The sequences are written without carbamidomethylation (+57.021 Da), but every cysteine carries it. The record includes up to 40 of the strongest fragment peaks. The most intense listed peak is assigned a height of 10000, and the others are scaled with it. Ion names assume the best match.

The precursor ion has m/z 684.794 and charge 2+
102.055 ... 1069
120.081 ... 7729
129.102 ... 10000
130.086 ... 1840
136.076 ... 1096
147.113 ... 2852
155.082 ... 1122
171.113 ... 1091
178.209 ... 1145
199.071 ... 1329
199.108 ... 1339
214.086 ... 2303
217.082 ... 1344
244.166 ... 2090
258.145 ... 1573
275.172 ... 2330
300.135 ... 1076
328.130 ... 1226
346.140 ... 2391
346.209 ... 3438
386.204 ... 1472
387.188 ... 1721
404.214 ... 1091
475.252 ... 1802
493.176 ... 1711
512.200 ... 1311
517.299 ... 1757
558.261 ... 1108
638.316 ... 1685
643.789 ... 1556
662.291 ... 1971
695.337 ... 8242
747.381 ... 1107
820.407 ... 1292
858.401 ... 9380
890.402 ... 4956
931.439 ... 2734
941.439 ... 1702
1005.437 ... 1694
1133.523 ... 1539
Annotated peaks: 102.055 [a1+]; 120.081 [imm F]; 129.102 [y1-H2O+]; 130.086 [y1-NH3+]; 136.076 [imm Y]; 147.113 [y1+]; 199.071 [b2-H2O+]; 217.082 [b2+]; 258.145 [y3-NH3+]; 275.172 [y3+]; 346.140 [b3-H2O+]; 346.209 [y4+]; 475.252 [y5+]; 493.176 [b4-H2O+]; 638.316 [y6+]; 695.337 [y7+]; 858.401 [y8+]; 941.439 [y9-CH4SO+]; 1005.437 [y9+]
Call: ESFM[Oxidation]YGYEAGAK (99%)
Calculated monoisotopic mass: 1367.5704 Da
Intensity explained: 64%
Measured neutral mass: 1367.573 Da
Order not shown by the fragments: E1-S2, G10-A11

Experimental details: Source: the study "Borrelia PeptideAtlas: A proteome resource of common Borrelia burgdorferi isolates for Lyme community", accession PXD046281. The specimen is from Borreliella burgdorferi.